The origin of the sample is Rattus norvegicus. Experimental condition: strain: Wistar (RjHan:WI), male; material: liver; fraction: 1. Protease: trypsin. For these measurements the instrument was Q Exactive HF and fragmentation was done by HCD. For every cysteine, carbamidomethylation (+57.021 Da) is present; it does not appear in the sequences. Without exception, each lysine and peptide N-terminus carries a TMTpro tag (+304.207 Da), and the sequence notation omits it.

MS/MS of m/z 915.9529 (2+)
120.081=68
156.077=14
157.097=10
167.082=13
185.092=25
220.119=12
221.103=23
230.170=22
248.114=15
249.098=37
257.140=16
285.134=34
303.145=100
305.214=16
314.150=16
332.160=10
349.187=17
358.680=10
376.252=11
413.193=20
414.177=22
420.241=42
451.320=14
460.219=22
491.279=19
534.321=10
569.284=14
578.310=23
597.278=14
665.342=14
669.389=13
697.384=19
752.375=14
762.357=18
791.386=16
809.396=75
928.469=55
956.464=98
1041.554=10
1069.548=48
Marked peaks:
y2	303.145
y6	762.357
b1	420.241
b2	491.279
b3	578.310
b4	665.342
b5	752.375
b6	809.396
b7	956.464
b8	1069.548
y2-H2O	285.134
y3-H2O	413.193
y3-NH3	414.177
b6-H2O	791.386
a7	928.469
a8	1041.554
internal PS-CO	157.097
internal PS-H2O	167.082
internal PS	185.092
internal PSF-H2O	314.150
internal PSF	332.160
internal PSFQ	460.219
internal PSFQH	597.278
immonium F	120.081
intact tag	305.214
Proposed peptides:
1) DASSSGFLPSFQHF	99%
Elemental formula: C78[13C]7H120N18[15N]2O25
Organism: Rattus norvegicus
Observed mass: 1829.891 Da
Specificity: one end was not made by the enzyme
Order not shown by the fragments: P9-Q12, H13-F14